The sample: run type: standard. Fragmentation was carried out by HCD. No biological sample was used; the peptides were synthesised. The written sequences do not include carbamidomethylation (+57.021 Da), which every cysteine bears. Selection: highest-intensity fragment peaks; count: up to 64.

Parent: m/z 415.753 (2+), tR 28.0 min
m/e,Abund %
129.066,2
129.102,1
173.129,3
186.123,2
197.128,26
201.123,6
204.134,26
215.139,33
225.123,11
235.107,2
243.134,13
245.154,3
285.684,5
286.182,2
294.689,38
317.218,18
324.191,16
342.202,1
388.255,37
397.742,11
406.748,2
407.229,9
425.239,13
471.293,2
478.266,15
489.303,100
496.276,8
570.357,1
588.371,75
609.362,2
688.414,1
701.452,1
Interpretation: EIVTALGK
Match confidence: 99%
Competing matches: none
Modifications: none
Elemental formula: C37H67N9O12
Share of listed intensity explained: 86%
Observed mass: 829.491 Da
What each peak is: 129.10 y1-H2O | 173.13 int(VT-CO) | 186.12 y2-H2O | 201.12 int(VT) | 204.13 y2 | 215.14 a2 | 225.12 b2-H2O | 243.13 b2 | 245.15 y5++ | 285.68 y6-H2O++ | 294.69 y6++ | 317.22 y3 | 324.19 b3-H2O | 342.20 b3 | 388.26 y4 | 406.75 precursor-H2O++ | 425.24 b4-H2O | 471.29 y5-H2O | 489.30 y5 | 496.28 b5-H2O | 570.36 y6-H2O | 588.37 y6 | 609.36 b6-H2O | 701.45 y7